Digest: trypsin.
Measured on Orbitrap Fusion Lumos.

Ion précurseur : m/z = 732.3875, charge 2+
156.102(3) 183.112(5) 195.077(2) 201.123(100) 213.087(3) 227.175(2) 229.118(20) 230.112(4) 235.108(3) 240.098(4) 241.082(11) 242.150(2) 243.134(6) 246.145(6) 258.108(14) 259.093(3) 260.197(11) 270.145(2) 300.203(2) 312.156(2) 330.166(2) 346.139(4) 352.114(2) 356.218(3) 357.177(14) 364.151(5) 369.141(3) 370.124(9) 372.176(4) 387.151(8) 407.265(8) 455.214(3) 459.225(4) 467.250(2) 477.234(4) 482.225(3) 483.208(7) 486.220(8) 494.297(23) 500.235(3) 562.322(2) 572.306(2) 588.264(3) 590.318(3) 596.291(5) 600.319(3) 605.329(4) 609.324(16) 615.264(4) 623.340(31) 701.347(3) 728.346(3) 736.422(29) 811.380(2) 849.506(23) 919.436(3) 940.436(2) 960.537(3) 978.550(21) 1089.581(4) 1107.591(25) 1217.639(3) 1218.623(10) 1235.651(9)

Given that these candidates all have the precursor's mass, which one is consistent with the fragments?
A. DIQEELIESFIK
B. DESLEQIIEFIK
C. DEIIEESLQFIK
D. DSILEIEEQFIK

Selected: A, DIQEELIESFIK. How many b and y ions does each candidate match? 14 for A, 2 for B, 2 for C and 2 for D.

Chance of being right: 0.99
Matched peaks: 201.123 a(2), 227.175 int(LI), 229.118 b(2), 230.112 int(QE-CO), 235.108 int(SF), 240.098 int(QE-H2O), 241.082 int(EE-H2O), 242.150 int(IQ), 243.134 int(EL), 258.108 int(QE), 259.093 int(EE), 260.197 y(2), 312.156 int(IES-H2O), 330.166 int(IES), 346.139 int(ESF-H2O), 356.218 int(ELI), 357.177 b(3), 364.151 int(ESF), 369.141 int(QEE-H2O), 372.176 int(EEL), 387.151 int(QEE), 407.265 y(3), 477.234 int(IESF), 486.220 b(4), 494.297 y(4), 500.235 int(IQEE), 605.329 y(5)-H2O, 609.324 y(10)-H2O++, 615.264 b(5), 623.340 y(5), 728.346 b(6), 736.422 y(6), 849.506 y(7), 960.537 y(8)-H2O, 978.550 y(8), 1089.581 y(9)-H2O, 1107.591 y(9), 1217.639 y(10)-H2O, 1218.623 y(10)-NH3, 1235.651 y(10)